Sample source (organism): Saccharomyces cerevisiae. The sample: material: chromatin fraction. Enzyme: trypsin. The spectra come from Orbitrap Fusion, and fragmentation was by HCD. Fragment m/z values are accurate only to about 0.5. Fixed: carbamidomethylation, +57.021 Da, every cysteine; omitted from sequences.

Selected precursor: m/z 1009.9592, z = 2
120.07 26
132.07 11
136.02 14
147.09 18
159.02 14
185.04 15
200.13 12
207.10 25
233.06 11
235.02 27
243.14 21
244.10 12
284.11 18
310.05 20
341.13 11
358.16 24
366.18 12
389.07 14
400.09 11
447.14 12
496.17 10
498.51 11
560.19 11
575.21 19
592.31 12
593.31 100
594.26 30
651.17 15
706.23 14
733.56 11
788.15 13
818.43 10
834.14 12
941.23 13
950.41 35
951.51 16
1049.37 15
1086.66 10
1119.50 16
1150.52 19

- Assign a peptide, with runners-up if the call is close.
  1) SFNQDYNTVDELPWYK, 0.99

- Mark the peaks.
  120.07 F immonium, 136.02 Y immonium, 147.09 y1, 159.02 W immonium, 207.10 a2, 235.02 b2, 310.05 y2, 496.17 y3, 575.21 b5-NH3 or y4-H2O, 592.31 b5, 593.31 y4, 594.26 y4 isotope, 706.23 y5, 818.43 y6-NH3, 950.41 y7, 951.51 y7 isotope, 1049.37 y8, 1150.52 y9

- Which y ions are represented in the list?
  y1, y2, y3, y4, y5, y7, y8 and y9.

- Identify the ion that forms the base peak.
  For m/z 593.31, the assignment is y4: the last 4 residues (PWYK), charge 1+.